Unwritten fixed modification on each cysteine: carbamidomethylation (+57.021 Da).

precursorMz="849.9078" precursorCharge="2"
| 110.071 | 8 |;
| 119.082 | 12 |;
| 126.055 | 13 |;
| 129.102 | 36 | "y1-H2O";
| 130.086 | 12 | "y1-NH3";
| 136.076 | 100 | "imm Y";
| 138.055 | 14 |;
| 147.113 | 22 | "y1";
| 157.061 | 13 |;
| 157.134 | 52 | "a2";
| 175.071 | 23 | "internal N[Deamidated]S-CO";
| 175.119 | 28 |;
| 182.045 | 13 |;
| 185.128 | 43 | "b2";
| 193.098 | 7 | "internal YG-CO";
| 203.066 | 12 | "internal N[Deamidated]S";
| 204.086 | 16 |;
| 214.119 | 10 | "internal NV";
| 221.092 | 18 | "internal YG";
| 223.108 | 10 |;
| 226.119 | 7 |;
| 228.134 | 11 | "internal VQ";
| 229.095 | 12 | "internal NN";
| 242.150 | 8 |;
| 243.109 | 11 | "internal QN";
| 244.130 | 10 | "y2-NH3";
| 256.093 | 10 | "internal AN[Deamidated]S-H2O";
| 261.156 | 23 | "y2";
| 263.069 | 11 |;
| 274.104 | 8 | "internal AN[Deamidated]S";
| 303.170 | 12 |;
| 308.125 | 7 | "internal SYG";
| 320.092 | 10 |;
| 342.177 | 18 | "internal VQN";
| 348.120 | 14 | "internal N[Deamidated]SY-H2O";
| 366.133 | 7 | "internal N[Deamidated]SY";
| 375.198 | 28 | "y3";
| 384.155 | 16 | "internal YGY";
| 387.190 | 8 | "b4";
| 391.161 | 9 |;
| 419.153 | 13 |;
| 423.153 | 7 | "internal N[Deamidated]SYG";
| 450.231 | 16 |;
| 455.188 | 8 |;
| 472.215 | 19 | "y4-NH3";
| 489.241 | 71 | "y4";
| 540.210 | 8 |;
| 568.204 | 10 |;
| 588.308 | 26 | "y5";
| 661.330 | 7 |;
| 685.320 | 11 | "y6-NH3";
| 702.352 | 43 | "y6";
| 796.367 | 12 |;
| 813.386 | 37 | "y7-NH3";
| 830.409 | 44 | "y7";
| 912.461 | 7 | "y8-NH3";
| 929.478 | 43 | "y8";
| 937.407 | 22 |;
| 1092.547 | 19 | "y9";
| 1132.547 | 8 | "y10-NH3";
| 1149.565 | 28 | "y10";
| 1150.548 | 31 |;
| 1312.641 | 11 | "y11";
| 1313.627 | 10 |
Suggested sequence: LAN[Deamidated]SYGYVQNVNNNK (almost certain, 98%)
Chemical formula: C73H111N21O26 | Theoretical neutral mass: 1697.8009 Da | Error: +0.1 ppm | Share of listed intensity explained: 74% | Bond coverage: 12 of 14 | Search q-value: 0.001 | Source protein: Clavesin-1-like (LOC118273547, A0A9R0DAU9) | Observed mass: 1697.801 Da

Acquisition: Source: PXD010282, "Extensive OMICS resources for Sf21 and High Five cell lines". Species listed for the study: Spodoptera frugiperda and Trichoplusia ni. Sample details: strain: Sf21; material: cells; extract: tryptic peptides, high pH reversed-phase prefractionated; method: MaxQuant Andromeda peak list, HCD FTMS. For digestion, trypsin was used. Fragments with a clear isotope pattern were recalculated as singly charged ions.